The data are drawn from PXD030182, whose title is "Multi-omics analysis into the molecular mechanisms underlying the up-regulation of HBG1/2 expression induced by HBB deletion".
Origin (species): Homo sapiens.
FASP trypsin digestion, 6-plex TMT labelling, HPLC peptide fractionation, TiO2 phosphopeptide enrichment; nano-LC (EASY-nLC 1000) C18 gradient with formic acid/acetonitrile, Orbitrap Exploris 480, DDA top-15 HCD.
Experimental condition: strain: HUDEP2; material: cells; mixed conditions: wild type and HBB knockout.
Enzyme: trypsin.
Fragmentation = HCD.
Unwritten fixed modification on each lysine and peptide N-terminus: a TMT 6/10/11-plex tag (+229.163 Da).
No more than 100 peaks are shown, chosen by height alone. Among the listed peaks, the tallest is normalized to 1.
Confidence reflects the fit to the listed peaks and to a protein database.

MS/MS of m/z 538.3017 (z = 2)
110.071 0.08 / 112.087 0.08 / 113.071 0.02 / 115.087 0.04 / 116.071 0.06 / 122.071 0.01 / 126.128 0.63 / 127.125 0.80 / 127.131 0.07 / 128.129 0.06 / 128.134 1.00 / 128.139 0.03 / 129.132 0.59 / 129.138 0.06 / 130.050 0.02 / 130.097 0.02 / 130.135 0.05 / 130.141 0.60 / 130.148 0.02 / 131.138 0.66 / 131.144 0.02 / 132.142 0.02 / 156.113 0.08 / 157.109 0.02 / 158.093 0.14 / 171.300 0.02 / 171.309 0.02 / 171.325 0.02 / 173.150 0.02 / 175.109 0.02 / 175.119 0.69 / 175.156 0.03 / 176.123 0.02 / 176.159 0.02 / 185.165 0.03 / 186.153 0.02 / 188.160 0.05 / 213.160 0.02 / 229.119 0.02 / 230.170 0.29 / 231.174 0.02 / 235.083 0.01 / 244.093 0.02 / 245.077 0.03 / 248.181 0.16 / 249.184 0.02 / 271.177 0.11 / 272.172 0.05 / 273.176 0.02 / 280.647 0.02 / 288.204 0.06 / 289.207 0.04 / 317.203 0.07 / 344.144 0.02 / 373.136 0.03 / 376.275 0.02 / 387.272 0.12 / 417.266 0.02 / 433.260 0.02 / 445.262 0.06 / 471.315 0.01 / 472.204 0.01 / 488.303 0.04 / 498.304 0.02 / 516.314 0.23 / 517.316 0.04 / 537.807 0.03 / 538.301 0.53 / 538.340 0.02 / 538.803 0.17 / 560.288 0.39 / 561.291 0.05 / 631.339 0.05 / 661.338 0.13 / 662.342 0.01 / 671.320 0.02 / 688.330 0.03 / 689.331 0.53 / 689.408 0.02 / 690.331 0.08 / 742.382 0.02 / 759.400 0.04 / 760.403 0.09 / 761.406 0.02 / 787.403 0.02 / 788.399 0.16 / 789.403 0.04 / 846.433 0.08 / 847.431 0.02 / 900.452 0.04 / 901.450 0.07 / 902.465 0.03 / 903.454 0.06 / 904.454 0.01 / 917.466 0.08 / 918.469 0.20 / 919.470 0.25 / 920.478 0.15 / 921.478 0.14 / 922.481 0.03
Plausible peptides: {"SQDEVLR": "99%"}
Modified residues: only the fixed ones
Chemical formula: C42[13C]4H79N12[15N]O16
Precursor mass error: +1.5 ppm
Cleavages seen: 6 of 6
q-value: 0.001
Protein match: CWF19-like protein 2 (CWF19L2, Q2TBE0)
Location: 454-460
Taxon: Homo sapiens
Residues the ladder does not order: none
Ions assigned:
mz,ion
112.087,imm R-NH3
126.128,tag reporter
127.125,tag reporter
127.131,tag reporter
128.129,tag reporter
128.134,tag reporter
128.139,tag reporter
129.132,tag reporter
129.138,tag reporter
130.135,tag reporter
130.141,tag reporter
130.148,tag reporter
131.138,tag reporter
131.144,tag reporter
132.142,tag reporter 13C
157.109,y1-H2O
158.093,y1-NH3
175.119,y1
176.123,y1 13C
185.165,int VL-CO
213.160,int VL
229.119,int EV
230.170,tag ion
231.174,tag ion 13C
244.093,int QD
245.077,int DE
271.177,y2-NH3
288.204,y2
317.203,b1
344.144,int DEV
373.136,int QDE
387.272,y3
417.266,a2
445.262,b2
472.204,int QDEV
498.304,y4-H2O
516.314,y4
517.316,y4 13C
538.301,parent++
538.803,parent++ 13C
560.288,b3
561.291,b3 13C
631.339,y5
661.338,a4
662.342,a4 13C
671.320,b4-H2O
689.331,b4
690.331,b4 13C
759.400,y6
760.403,a5
761.406,a5 13C
788.399,b5
789.403,b5 13C